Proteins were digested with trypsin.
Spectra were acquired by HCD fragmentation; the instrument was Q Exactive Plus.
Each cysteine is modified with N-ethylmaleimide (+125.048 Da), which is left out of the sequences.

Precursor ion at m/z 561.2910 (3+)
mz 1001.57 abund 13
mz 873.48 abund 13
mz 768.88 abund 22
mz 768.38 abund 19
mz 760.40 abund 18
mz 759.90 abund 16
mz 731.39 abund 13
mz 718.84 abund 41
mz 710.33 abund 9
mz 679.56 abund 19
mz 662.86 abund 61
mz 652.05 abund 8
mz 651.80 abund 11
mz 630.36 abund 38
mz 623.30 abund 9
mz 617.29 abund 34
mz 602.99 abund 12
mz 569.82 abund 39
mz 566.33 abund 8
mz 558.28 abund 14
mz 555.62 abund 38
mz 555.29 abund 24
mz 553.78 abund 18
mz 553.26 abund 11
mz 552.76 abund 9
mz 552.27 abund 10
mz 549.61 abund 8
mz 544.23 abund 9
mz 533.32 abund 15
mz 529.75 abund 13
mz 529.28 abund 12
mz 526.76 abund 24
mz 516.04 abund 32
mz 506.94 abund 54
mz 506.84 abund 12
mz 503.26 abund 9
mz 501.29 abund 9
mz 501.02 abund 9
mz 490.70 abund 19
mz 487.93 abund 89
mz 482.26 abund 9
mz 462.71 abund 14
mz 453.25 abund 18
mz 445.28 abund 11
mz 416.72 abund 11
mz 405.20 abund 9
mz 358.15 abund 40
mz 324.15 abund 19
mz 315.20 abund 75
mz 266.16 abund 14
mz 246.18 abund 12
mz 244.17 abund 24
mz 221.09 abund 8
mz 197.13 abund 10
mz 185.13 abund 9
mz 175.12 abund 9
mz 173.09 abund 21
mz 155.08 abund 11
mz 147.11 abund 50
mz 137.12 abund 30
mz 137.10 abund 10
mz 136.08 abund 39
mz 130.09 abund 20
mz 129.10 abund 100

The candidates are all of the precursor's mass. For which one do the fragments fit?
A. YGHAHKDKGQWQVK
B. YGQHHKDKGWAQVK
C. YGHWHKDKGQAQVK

Pick C, YGHWHKDKGQAQVK.

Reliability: confident, 99%
Peak annotations: {"y1-18": 129.10, "y1-17": 130.09, "Y immonium": 136.08, "y1": 147.11, "b2": 221.09, "y2": 246.18, "internal HK": 266.16, "internal HW": 324.15, "b3": 358.15, "b6^2+": 405.20, "y4": 445.28, "b7^2+": 462.71, "y12^3+": 487.93, "y9^2+": 501.29, "y13^3+": 506.94, "b8^2+": 526.76, "b4": 544.23, "p-18^3+": 555.29, "p-17^3+": 555.62, "y10^2+": 569.82, "y6": 630.36, "y11^2+": 662.86, "b12-17^2+": 710.33, "b12^2+": 718.84, "y12^2+": 731.39, "y13^2+": 759.90, "y13^2+ iso1": 760.40, "b13^2+": 768.38, "b13^2+ iso1": 768.88, "y8": 873.48, "y9": 1001.57}